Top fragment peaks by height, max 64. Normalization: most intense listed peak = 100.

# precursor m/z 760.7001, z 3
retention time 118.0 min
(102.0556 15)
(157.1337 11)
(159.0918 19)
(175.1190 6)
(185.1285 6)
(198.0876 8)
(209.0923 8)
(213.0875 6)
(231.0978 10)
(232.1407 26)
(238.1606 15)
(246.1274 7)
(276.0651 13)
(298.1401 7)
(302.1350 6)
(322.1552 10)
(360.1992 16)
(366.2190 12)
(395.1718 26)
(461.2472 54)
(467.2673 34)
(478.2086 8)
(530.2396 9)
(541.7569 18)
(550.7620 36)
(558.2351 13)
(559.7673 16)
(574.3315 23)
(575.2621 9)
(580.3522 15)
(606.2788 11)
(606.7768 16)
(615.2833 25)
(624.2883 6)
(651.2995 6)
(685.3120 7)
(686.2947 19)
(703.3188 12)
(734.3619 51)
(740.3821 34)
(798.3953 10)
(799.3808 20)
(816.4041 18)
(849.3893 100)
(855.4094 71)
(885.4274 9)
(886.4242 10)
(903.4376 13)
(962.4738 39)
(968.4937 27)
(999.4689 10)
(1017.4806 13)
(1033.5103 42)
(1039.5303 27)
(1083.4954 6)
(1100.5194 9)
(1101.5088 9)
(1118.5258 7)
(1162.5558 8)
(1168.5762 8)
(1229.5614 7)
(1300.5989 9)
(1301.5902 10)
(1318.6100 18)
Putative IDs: {"QPWYQLSNTEAIDC[Carbamidomethyl]ITQGR": "99%"}
Modifications: carbamidomethylation on C14
Chemical formula: C98H150N28O33S
Explained intensity: 63%
Taxon: Homo sapiens
Measured neutral mass: 2279.078 Da
Annotation: E immonium (102.0556); internal AI-28 (157.1337); W immonium (159.0918); y1 (175.1190); internal AI (185.1285); b2-17 (209.0923); internal TE-18 (213.0875); internal TE (231.0978); y2 (232.1407); internal DC[Carbamidomethyl] (276.0651); internal TEA (302.1350); y3 (360.1992); b3-17 (395.1718); y4 (461.2472); internal WYQ (478.2086); b4-17 (558.2351); y5 (574.3315); b4 (575.2621); b5-18 (685.3120); b5-17 (686.2947); b5 (703.3188); y6 (734.3619); b6-18 (798.3953); b6-17 (799.3808); b6 (816.4041); y7 (849.3893); b7-18 (885.4274); b7-18 isotope (886.4242); b7 (903.4376); y8 (962.4738); b8-18 (999.4689); b8 (1017.4806); y9 (1033.5103); b9-18 (1100.5194); b9-17 (1101.5088); b9 (1118.5258); y10 (1162.5558); b10-18 (1229.5614); b11-18 (1300.5989); b11-17 (1301.5902); b11 (1318.6100)

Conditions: Source species: Homo sapiens. Experimental condition: strain: SH-SY5Y; material: cells; genotype: tetracycline-inducible TrkA expression, induced; treatment: NGF, unstimulated control (SILAC mix); method: Q Exactive, triple SILAC labelling; extract: TrkA interactome pull-down; silac time points: 0, 5, 10 min. Digestion enzyme: trypsin. Fragment ions were generated by HCD.